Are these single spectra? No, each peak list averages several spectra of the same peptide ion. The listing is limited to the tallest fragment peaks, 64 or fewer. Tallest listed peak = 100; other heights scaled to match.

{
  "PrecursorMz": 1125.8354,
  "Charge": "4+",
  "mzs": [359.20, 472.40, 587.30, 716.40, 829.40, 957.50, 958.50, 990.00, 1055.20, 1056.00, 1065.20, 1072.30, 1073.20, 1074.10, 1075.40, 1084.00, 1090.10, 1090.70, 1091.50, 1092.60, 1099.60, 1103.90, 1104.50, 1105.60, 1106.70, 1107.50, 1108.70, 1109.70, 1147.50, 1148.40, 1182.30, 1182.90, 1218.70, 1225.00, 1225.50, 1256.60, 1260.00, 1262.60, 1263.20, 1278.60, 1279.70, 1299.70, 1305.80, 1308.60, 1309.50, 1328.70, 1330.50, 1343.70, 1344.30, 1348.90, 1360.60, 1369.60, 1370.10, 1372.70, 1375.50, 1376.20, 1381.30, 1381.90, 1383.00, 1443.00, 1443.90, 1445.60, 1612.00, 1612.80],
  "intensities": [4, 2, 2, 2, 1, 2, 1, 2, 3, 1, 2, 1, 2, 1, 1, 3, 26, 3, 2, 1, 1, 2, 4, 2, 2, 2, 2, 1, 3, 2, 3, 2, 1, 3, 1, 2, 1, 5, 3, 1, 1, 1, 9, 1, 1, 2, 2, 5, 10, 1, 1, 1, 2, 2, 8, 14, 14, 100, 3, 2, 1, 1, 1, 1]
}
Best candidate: FTAPHILIATGGVPTVPHENQIPGASLGITSDGFFQLEDLPSR [98%]
Molecular formula: C204H315N53O62 | Monoisotopic mass: 4499.3125 Da | Intensity explained: 16% | Taxon: Rattus norvegicus | Residues the ladder does not order: F1-I22, P23-G33, Q36-L37, P41-S42
Assignments:
359.20,y3
472.40,y4
716.40,y6
957.50,y8
958.50,y8 iso1
1084.00,b33^3
1147.50,b22^2
1262.60,b37^3
1305.80,b38^3
1381.30,b40^3
1443.00,b42^3

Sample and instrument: Organism: Rattus norvegicus. The fragmentation method was CID. Fragment masses are of low resolution, good to about 0.5 m/z.